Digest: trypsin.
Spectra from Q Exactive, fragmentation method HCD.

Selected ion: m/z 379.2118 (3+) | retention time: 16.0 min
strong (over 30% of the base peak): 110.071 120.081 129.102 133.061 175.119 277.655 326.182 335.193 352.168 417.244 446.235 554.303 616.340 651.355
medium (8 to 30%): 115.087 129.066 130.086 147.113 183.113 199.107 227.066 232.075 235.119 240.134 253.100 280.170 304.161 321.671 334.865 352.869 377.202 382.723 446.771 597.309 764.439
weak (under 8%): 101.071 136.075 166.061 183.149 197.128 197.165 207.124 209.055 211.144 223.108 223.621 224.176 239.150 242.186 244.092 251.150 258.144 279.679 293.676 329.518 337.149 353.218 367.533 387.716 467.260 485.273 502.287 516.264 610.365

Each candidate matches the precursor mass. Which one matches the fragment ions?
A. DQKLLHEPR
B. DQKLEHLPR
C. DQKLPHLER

Selected: C, DQKLPHLER.

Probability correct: 0.99
Peak annotations:
y5 651.355
y5++ 326.182
y3 417.244
imm H 110.071
y4++ 277.655
y1 175.119
y4 554.303
int. PH 235.119
y2 304.161
y6++ 382.723
y7++ 446.771
y6 764.439
b2-NH3 227.066
y8-NH3++ 502.287
b2 244.092
imm Q 101.071
int. LP-CO 183.149
b4 485.273
int. PH-CO 207.124
int. KL 242.186
int. HL 251.150
int. LP 211.144
b4-H2O 467.260